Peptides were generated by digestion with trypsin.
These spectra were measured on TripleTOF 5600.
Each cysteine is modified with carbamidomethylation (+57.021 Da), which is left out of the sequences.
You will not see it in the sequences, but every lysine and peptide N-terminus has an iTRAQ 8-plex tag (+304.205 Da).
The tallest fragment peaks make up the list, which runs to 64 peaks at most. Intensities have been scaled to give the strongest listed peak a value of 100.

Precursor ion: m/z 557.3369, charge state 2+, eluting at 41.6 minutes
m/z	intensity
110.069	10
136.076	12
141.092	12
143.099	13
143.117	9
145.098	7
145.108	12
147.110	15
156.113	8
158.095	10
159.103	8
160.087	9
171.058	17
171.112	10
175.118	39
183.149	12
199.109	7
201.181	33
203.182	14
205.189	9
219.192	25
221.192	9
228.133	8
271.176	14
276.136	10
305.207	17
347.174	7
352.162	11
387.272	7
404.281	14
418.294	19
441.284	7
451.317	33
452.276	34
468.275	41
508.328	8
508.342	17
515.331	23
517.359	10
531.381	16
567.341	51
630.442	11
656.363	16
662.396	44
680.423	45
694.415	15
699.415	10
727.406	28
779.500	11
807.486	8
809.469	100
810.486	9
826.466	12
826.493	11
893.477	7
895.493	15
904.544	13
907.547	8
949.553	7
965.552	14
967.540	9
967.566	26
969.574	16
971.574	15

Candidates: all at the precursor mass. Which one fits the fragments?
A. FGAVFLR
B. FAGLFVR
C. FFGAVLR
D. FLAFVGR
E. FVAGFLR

Pick C, FFGAVLR.

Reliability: very strong
Peaks accounted for: y1 +R (175.118); y3 +VL (387.272); y5 +GA (515.331); y6 +F (662.396); b1 +F (452.276); b3 +FG (656.363); b4 +A (727.406); b5 +V (826.466); y1-17 (158.095); y2-17 (271.176); y4-17 (441.284); int(GAV) (228.133)